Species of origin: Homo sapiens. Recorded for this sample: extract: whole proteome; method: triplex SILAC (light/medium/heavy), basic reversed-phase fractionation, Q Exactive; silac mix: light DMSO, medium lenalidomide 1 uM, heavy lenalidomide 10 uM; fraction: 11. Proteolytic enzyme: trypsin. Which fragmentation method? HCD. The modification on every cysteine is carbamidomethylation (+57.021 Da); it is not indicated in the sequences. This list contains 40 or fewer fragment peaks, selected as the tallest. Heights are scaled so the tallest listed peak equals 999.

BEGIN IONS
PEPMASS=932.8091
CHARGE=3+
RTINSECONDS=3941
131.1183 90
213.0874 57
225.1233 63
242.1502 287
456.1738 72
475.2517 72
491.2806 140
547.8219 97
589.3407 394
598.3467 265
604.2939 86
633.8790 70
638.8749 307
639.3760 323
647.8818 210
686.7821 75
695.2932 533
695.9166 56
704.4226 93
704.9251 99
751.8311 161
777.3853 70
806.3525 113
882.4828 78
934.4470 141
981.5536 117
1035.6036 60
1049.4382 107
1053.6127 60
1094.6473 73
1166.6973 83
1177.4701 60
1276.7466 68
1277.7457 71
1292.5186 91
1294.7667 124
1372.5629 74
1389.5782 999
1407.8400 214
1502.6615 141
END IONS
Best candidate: LQFKDHIVLTVLPDQDQSDEAQEK (confidence 0.99)
Molecular formula: C122H194N32O43; Explained intensity: 87%; Bonds covered: 12 of 23; Protein's organism: Homo sapiens; Order not shown by the fragments: L1-Q2, F3-I7, D14-Q15, D16-Q17, S18-D19, A21-K24
Fragment matches: 475.2517 y4, 604.2939 y5, 806.3525 y7, 1049.4382 y9, 1292.5186 y11, 1389.5782 y12, 695.2932 y12++, 1502.6615 y13, 751.8311 y13++, 242.1502 b2, 882.4828 b7, 981.5536 b8, 491.2806 b8++, 1094.6473 b9, 547.8219 b9++, 598.3467 b10++, 647.8818 b11++, 1407.8400 b12, 704.4226 b12++, 1372.5629 y12-NH3, 686.7821 y12-NH3++, 225.1233 b2-NH3, 589.3407 b10-H2O++, 1276.7466 b11-H2O, 638.8749 b11-H2O++, 213.0874 internal PD, 456.1738 internal PDQD, 639.3760 b11-H2O++ isotope, 704.9251 b12++ isotope, 1277.7457 b11-H2O isotope